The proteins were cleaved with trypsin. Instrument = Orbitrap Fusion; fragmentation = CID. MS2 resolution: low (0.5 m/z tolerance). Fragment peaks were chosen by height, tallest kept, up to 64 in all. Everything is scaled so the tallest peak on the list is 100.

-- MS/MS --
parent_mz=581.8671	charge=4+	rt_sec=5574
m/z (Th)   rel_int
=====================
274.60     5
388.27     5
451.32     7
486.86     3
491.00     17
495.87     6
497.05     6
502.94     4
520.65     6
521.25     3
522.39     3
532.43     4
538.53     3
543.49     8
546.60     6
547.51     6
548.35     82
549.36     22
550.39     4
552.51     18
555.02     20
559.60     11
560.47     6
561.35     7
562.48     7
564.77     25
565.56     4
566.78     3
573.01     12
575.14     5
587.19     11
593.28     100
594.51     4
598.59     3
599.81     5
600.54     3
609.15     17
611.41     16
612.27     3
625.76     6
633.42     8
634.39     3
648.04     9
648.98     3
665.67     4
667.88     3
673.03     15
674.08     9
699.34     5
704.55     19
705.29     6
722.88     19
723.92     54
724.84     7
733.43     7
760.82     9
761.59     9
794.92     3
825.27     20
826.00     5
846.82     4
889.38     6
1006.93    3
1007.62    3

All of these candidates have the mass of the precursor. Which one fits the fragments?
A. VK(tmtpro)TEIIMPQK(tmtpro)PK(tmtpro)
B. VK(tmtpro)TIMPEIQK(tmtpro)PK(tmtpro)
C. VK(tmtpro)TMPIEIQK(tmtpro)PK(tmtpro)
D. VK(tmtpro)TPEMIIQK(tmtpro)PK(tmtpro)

D

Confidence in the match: 0.99
Peaks accounted for:
* 451.32 = y1
* 491.00 = y3++
* 495.87 = b6++
* 532.43 = b2
* 543.49 = b7-H2O++
* 548.35 = y2
* 549.36 = y2 M+1
* 552.51 = b7++
* 555.02 = y4++
* 564.77 = y9+++
* 593.28 = b10+++
* 609.15 = b8++
* 611.41 = y5++
* 633.42 = b3
* 634.39 = b3 M+1
* 673.03 = b9++
* 733.43 = y7++